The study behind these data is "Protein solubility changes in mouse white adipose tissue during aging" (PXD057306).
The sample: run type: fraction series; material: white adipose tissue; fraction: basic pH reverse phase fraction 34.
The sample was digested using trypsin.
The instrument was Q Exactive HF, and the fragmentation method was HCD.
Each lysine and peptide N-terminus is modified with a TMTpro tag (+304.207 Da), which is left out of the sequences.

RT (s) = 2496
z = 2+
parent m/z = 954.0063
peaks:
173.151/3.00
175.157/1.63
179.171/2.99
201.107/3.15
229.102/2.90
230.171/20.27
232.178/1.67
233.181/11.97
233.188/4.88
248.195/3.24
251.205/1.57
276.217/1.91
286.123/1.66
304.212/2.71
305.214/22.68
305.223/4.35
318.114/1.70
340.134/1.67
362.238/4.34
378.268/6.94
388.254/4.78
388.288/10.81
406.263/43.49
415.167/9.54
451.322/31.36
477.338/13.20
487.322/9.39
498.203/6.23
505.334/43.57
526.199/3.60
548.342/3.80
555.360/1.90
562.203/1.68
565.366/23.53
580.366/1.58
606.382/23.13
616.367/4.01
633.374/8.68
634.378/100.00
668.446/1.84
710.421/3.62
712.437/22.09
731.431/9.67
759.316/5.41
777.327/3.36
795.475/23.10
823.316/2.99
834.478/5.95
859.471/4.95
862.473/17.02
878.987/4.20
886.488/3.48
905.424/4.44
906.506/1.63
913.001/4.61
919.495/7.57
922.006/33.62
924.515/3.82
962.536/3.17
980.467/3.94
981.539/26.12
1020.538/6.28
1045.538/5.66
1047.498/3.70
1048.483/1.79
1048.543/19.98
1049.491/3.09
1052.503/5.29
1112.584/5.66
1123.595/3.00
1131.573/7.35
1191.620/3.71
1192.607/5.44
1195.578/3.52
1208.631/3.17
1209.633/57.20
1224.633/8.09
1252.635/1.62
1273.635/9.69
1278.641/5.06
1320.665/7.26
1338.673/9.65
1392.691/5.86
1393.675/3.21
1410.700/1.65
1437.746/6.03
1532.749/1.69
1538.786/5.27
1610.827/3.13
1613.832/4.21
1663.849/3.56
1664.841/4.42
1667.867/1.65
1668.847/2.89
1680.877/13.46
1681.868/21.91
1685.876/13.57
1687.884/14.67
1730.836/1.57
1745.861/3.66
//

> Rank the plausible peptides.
{"TVEPMGEM(ox)FNK": "very high"}

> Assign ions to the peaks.
int. PM-CO 201.107, int. PM 229.102, int. PMG 286.123, whole tag 305.214, int. MGE 318.114, a1 378.268, b1 406.263, int. EPMG 415.167, y1 451.322, a2 477.338, b2-H2O 487.322, b2 505.334, y2-NH3 548.342, int. PMGEM(ox) 562.203, y2 565.366, a3 606.382, b3-H2O 616.367, b3 634.378, y3 712.437, b4 731.431, y4-CH4SO 795.475, a5 834.478, y4 859.471, b5 862.473, b6 919.495, p-CH4SO 2+ 922.006, y5-CH4SO 924.515, y6-CH4SO 981.539, a7 1020.538, y6 1045.538, b7 1048.543, y7-CH4SO 1112.584, b8-CH4SO 1131.573, b8 1195.578, y8-CH4SO 1209.633, y8 1273.635, b9-CH4SO 1278.641, y9-CH4SO 1338.673, b10-CH4SO 1392.691, y10-CH4SO 1437.746

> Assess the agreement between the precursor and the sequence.
m/z (calc) = 953.9986; error = +8.1 ppm.

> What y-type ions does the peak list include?
y1, y2, y3, y4, y6 and y8.